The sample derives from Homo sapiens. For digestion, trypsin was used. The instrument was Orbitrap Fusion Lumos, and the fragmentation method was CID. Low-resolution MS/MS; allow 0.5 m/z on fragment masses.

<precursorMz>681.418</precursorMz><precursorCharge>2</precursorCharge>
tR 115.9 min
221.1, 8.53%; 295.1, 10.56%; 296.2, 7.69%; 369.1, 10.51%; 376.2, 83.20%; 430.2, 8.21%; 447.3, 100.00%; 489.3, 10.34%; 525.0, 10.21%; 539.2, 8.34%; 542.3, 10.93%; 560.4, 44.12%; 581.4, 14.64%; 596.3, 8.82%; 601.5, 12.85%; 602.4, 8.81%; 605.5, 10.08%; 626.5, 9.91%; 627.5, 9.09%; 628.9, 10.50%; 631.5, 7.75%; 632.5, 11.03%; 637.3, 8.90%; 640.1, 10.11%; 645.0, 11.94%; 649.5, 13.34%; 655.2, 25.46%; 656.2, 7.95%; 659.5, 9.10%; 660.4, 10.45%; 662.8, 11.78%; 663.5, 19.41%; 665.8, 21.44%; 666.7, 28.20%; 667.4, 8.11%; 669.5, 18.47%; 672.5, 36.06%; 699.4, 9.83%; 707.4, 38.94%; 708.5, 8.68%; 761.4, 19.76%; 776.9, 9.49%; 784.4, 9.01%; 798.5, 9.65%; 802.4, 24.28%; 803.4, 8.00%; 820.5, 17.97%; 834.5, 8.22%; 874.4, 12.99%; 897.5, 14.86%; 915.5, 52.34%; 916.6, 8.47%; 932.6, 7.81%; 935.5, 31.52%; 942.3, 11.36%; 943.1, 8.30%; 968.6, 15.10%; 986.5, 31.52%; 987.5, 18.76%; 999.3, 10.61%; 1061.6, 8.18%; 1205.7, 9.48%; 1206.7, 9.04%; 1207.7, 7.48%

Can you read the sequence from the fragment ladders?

The precursor ion (m/z 681.418, charge 2+) has a neutral mass of 1360.821 Da.

y ladder, starting at 19.018 for water plus a proton, read from the C-terminus:
y1 376.2: +357.2 = K(+229.16)
y2 447.3: +71.1 = A
y3 560.4: +113.1 = L/I
y4 707.4: +147.0 = a gap consistent with F, or M(+15.99)
y5 820.5: +113.1 = L/I
y6 935.5: +115.0 = D
Last y ion to MH+: 426.3 = a gap of unknown composition

b series | from N-terminus | start H+ (1.007):
b 542.3: +541.3 = a gap of unknown composition
b 802.4: +260.1 = a gap consistent with E + M, or F + L/I, or L/I + M(+15.99), or P + Y
b 915.5: +113.1 = L/I
b 986.5: +71.0 = A
MH+ - H2O - last b ion: 357.3 = K(+229.16)

These steps get as far as [426.3]DL[147.0]LAK(tmt), leaving the gaps open. Read L as L or I.

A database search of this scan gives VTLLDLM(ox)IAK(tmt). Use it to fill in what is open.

Gap 426.3 -> VTLL (426.284)
Gap 147.0 -> M(ox) (147.035)
Whole peptide: calculated 1360.820 Da, measured 1360.821.

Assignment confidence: near certain
Identified fragments:
- y2, 447.3
- y1, 376.2
- b8, 915.5
- y3, 560.4
- y4, 707.4
- parent-H2O(2+), 672.5
- y6, 935.5
- b9, 986.5
- b7, 802.4
- b9 isotope, 987.5
- y5, 820.5
- b9-H2O, 968.6
- b8-H2O, 897.5
- y8(2+), 581.4
- b5, 542.3
- y7(2+), 525.0
- b7-H2O, 784.4
- b6-H2O, 637.3
- y4 isotope, 708.5
- b8 isotope, 916.6
- y2-NH3, 430.2